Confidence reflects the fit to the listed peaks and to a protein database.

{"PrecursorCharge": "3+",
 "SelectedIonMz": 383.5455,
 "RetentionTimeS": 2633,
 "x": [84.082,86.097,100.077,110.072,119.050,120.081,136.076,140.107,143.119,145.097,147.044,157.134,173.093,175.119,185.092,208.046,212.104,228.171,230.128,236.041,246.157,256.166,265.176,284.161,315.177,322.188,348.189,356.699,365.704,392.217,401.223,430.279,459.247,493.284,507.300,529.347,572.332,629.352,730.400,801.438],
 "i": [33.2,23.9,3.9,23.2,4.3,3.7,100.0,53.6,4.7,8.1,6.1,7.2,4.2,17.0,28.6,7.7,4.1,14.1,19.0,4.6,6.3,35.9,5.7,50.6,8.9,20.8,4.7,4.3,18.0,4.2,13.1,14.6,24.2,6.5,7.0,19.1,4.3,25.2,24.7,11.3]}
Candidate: YK[+56.0262]ATGLHFR - highly likely
Modifications: propionylation on K2; Monoisotopic mass: 1147.6138 Da; Intensity explained: 62%; Protein match: Ras GTPase-activating-like protein IQGAP1 (IQGAP1, P46940); Taxon: Homo sapiens; Precursor neutral mass: 1147.615 Da
Ions assigned:
86.097,imm L/I
110.072,imm H
120.081,imm F
136.076,imm Y
145.097,internal AT-CO
173.093,internal AT
175.119,y1
228.171,internal K[+56.0262]A-CO
230.128,y3^2
256.166,internal K[+56.0262]A
315.177,y5^2
322.188,y2
348.189,b2
356.699,y6-H2O^2
365.704,y6^2
392.217,y7-H2O^2
401.223,y7^2
459.247,y3
493.284,y8^2
572.332,y4
629.352,y5
730.400,y6
801.438,y7

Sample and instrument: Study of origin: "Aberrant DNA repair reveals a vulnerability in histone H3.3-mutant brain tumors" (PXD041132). The sample derives from Homo sapiens. The sample: strain: U2OS; material: cells (histone gel bands from total extract). Digestion protease: trypsin. MS instrument: Q Exactive HF | fragmentation: HCD.